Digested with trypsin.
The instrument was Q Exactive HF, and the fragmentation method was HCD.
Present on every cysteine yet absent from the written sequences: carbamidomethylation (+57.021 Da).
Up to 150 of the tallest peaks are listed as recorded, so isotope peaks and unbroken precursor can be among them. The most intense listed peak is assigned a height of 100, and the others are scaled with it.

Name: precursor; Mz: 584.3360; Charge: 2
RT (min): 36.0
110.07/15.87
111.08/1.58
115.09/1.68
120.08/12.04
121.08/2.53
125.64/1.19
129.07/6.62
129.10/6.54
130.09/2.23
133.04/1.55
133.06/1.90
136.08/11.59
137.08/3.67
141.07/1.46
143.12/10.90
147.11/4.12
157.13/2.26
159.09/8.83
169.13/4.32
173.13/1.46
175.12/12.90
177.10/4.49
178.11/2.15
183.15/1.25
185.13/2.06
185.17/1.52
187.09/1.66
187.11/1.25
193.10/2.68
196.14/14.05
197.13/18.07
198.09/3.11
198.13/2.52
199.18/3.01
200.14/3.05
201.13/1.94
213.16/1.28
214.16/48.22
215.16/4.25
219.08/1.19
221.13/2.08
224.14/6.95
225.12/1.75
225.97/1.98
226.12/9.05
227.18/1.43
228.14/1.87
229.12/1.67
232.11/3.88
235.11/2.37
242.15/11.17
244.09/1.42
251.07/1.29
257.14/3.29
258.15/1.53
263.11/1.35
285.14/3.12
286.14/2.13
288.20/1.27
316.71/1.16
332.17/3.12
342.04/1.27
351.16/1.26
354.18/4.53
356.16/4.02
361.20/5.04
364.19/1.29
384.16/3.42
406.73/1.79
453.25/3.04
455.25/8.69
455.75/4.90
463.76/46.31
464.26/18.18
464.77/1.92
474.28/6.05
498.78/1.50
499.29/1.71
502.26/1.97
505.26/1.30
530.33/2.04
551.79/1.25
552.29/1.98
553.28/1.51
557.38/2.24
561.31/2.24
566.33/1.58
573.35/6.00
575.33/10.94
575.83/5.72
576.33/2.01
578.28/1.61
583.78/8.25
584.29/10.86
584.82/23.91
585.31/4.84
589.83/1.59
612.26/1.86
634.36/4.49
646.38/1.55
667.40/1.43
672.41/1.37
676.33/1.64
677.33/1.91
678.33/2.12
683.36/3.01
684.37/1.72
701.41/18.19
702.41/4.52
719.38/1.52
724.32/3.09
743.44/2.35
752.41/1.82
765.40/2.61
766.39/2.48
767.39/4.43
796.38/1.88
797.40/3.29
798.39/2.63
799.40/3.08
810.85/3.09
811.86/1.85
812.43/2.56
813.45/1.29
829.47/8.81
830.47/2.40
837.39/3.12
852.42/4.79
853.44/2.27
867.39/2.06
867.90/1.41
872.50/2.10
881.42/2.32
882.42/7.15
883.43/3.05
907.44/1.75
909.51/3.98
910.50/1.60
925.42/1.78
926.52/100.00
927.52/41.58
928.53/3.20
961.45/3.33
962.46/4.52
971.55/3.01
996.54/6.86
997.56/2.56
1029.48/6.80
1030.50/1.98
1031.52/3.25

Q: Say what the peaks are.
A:
- 175.12: y1
- 361.20: y2
- 474.28: y3
- 573.35: y4
- 701.41: y5
- 829.47: y6
- 926.52: y7
- 463.76: y7^2
- 242.15: b2
- 455.25: y7-NH3^2
- 224.14: b2-H2O
- 225.12: b2-NH3
- 214.16: a2
- 575.33: precursor-H2O^2
- 185.17: int(VI-CO)
- 198.13: int(PQ-CO)
- 200.14: int(QV-CO)
- 213.16: int(VI)
- 226.12: int(PQ)
- 228.14: int(QV)
- 354.18: int(PQQ)
- 453.25: int(PQQV)
- 566.33: int(PQQVI)
- 752.41: int(PQQVIW)
- 159.09: immonium W
- 215.16: a2 iso1
- 455.75: y7-NH3^2 iso1
- 464.26: y7^2 iso1
- 464.77: y7^2 iso2
- 702.41: y5 iso1
- 830.47: y6 iso1
- 927.52: y7 iso1
- 928.53: y7 iso2

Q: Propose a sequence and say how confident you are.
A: QIPQQVIWR
Posterior probability: 99%

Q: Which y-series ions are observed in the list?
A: y1, y2, y3, y4, y5, y6 and y7.

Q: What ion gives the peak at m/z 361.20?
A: Peak at m/z 361.20, assigned y2: the last 2 residues (WR), charge 1+.

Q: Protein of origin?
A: glucuronosyltransferase (LOC118311775, A0A8D3ANA1), residues 373 to 381 (not unique: other genes encoding it, 2).